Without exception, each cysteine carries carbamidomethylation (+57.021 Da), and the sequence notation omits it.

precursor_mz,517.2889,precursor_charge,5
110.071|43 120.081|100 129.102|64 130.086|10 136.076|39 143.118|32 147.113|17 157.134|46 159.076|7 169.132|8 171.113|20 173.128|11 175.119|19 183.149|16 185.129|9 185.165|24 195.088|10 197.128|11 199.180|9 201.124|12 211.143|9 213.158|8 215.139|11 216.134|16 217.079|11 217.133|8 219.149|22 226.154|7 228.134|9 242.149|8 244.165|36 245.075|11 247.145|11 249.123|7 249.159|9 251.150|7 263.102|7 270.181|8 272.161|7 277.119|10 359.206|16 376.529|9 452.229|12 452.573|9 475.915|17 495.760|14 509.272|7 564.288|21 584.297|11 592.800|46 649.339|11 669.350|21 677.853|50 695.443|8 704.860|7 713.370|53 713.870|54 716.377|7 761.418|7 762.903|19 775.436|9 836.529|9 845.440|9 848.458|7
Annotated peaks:
175.119  y(1)
359.206  y(3)
495.760  y(8)^2+
564.288  y(9)^2+
376.529  y(9)^3+
592.800  y(10)^2+
649.339  y(11)^2+
677.853  y(12)^2+
713.370  y(13)^2+
475.915  y(13)^3+
762.903  y(14)^2+
185.129  b(2)
272.161  b(3)
775.436  b(7)
716.377  y(6)-NH3
704.860  y(13)-NH3^2+
157.134  a(2)
244.165  a(3)
143.118  int. LG-CO
171.113  int. LG
173.128  int. IS-CO
185.165  int. LV-CO
195.088  int. GH
201.124  int. IS
213.158  int. LV
216.134  int. SK
219.149  int. VF-CO
228.134  int. VAG
242.149  int. AGL
247.145  int. VF
249.123  int. FE-CO
270.181  int. GLV
277.119  int. FE
110.071  imm H
120.081  imm F
713.870  y(13)^2+ isotope
Interpretation: AISKVFELGLVAGLGHQEFARPSR - 99%
Mods: none
Mass error: -1.8 ppm
Share of listed intensity explained: 69%
Order not fixed by the main ion series: A1-I2, K4-E7, L8-L10, Q17-R21, P22-S23

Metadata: Sample details: run type: standard. Precursors were fragmented using HCD. Source: synthetic peptides.